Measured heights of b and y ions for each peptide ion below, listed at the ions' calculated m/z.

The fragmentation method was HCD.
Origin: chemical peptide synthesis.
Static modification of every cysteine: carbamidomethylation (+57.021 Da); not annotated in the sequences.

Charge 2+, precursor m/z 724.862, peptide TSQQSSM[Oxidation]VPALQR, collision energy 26
1) [175.1190:60] <y1>
2) [189.0870:20] <b2>
3) [303.1775:120] <y2>
4) [317.1456:40] <b3>
5) [416.2616:50] <y3>
6) [445.2041:120] <b4>
7) [487.2987:40] <y4>
8) [532.2361:60] <b5>
9) [566.7926:60] <y10(2+)>
10) [584.3515:999] <y5>
11) [630.8219:120] <y11(2+)>
12) [674.3379:30] <y12(2+)>
13) [683.4199:180] <y6>
14) [766.3036:30] <b7>
15) [830.4553:100] <y7>
16) [865.3720:140] <b8>
17) [917.4873:270] <y8>
18) [1004.5193:420] <y9>
19) [1132.5779:220] <y10>
20) [1146.5459:20] <b11>
21) [1274.6045:20] <b12>

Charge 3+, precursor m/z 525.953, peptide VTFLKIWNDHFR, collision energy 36
1) [175.1190:130] <y1>
2) [201.1234:170] <b2>
3) [230.1268:40] <y3(2+)>
4) [322.1874:130] <y2>
5) [344.6617:20] <y5(2+)>
6) [437.7014:60] <y6(2+)>
7) [459.2463:589] <y3>
8) [494.2434:90] <y7(2+)>
9) [558.2909:320] <y8(2+)>
10) [574.2732:130] <y4>
11) [614.8329:150] <y9(2+)>
12) [688.3162:300] <y5>
13) [738.8909:70] <y11(2+)>
14) [874.3954:999] <y6>
15) [987.4796:729] <y7>
16) [1115.5745:230] <y8>
17) [1228.6586:60] <y9>

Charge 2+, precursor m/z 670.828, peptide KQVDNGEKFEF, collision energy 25
1) [166.0863:60] <y1>
2) [257.1608:60] <b2>
3) [295.1288:70] <y2>
4) [356.2292:120] <b3>
5) [442.1973:90] <y3>
6) [471.2562:220] <b4>
7) [523.7669:280] <b9(2+)>
8) [570.2922:120] <y4>
9) [585.2991:40] <b5>
10) [588.2882:999] <b10(2+)>
11) [606.7802:50] <y10(2+)>
12) [756.3563:80] <y6>
13) [771.3632:250] <b7>
14) [870.3992:180] <y7>
15) [899.4581:320] <b8>
16) [985.4261:160] <y8>
17) [1046.5265:160] <b9>
18) [1084.4945:270] <y9>
19) [1212.5531:170] <y10>

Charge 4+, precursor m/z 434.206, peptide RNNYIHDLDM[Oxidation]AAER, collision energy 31
1) [175.1190:290] <y1>
2) [188.1030:20] <y3(2+)>
3) [271.1513:20] <b2>
4) [304.1616:300] <y2>
5) [375.1987:569] <y3>
6) [385.1942:270] <b3>
7) [399.7039:90] <b6(2+)>
8) [446.2358:360] <y4>
9) [457.2174:410] <b7(2+)>
10) [513.7594:140] <b8(2+)>
11) [548.2576:240] <b4>
12) [571.2729:999] <b9(2+)>
13) [644.7906:140] <b10(2+)>
14) [661.3416:200] <b5>
15) [680.3091:20] <b11(2+)>
16) [798.4006:30] <b6>
17) [913.4275:20] <b7>

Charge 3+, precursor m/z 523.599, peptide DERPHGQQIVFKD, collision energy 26
1) [134.0448:53] <y1>
2) [245.0768:35] <b2>
3) [262.1397:210] <y2>
4) [318.1484:105] <b5(2+)>
5) [346.6592:53] <b6(2+)>
6) [401.1779:53] <b3>
7) [409.2082:123] <y3>
8) [410.6884:193] <b7(2+)>
9) [474.7177:614] <b8(2+)>
10) [508.2766:123] <y4>
11) [531.2598:894] <b9(2+)>
12) [580.7940:999] <b10(2+)>
13) [584.8091:35] <y10(2+)>
14) [621.3607:70] <y5>
15) [635.2896:105] <b5>
16) [654.3282:386] <b11(2+)>
17) [662.8597:35] <y11(2+)>
18) [692.3110:35] <b6>
19) [718.3757:18] <b12(2+)>
20) [749.4192:53] <y6>
21) [820.3696:18] <b7>
22) [934.4993:35] <y8>
23) [1160.5807:18] <b10>

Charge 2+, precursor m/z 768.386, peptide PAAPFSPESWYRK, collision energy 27
1) [147.1128:10] <y1>
2) [169.0972:300] <b2>
3) [240.1343:589] <b3>
4) [303.2139:20] <y2>
5) [337.1870:40] <b4>
6) [466.2773:20] <y3>
7) [483.2456:20] <y7(2+)>
8) [484.2554:50] <b5>
9) [526.7616:50] <y8(2+)>
10) [571.2875:120] <b6>
11) [648.8222:999] <y10(2+)>
12) [652.3566:20] <y4>
13) [684.3408:629] <y11(2+)>
14) [695.3329:50] <b12(2+)>
15) [719.8593:80] <y12(2+)>
16) [739.3886:60] <y5>
17) [965.4839:380] <y7>
18) [1052.5160:170] <y8>
19) [1199.5844:90] <y9>
20) [1296.6372:609] <y10>
21) [1367.6743:60] <y11>
22) [1438.7114:20] <y12>

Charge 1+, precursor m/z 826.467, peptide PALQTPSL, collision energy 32
1) [169.0972:782] <b2>
2) [219.1339:98] <y2>
3) [282.1812:836] <b3>
4) [316.1867:999] <y3>
5) [410.2398:999] <b4>
6) [417.2344:521] <y4>
7) [511.2875:977] <b5>
8) [545.2930:65] <y5>
9) [608.3402:76] <b6>
10) [695.3723:54] <b7>